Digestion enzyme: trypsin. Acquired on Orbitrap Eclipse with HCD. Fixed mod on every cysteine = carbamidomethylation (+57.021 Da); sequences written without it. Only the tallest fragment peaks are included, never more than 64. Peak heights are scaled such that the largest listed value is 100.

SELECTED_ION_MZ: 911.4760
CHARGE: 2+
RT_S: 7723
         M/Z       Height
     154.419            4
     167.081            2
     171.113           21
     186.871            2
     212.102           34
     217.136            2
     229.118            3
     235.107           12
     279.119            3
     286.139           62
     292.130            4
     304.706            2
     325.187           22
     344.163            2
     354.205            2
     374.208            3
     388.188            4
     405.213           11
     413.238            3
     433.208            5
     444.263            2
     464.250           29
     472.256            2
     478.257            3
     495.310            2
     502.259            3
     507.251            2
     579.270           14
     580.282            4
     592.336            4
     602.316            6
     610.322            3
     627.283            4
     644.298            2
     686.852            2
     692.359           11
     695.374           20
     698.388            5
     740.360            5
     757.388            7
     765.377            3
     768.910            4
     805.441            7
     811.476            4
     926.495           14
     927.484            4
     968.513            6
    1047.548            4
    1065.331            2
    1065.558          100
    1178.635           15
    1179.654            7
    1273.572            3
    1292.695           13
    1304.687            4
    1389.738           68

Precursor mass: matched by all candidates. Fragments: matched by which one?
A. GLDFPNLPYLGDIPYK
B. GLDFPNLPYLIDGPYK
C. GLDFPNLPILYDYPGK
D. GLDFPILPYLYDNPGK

Which one? B, GLDFPNLPYLIDGPYK.

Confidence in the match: 0.99
What each peak is: 171.113 is b2, 212.102 is int. PN, 229.118 is int. LD, 286.139 is b3, 325.187 is int. PNL, 374.208 is int. LPY, 405.213 is a4, 433.208 is b4, 464.250 is y4, 472.256 is int. FPNL, 579.270 is y5, 602.316 is int. PYLID, 627.283 is b6-NH3, 644.298 is b6, 686.852 is y12-NH3(2+), 692.359 is y6, 695.374 is y12(2+), 698.388 is int. PNLPYL, 740.360 is b7-NH3, 757.388 is b7, 768.910 is y13(2+), 805.441 is y7, 968.513 is y8, 1047.548 is y9-H2O, 1065.558 is y9, 1178.635 is y10, 1292.695 is y11, 1389.738 is y12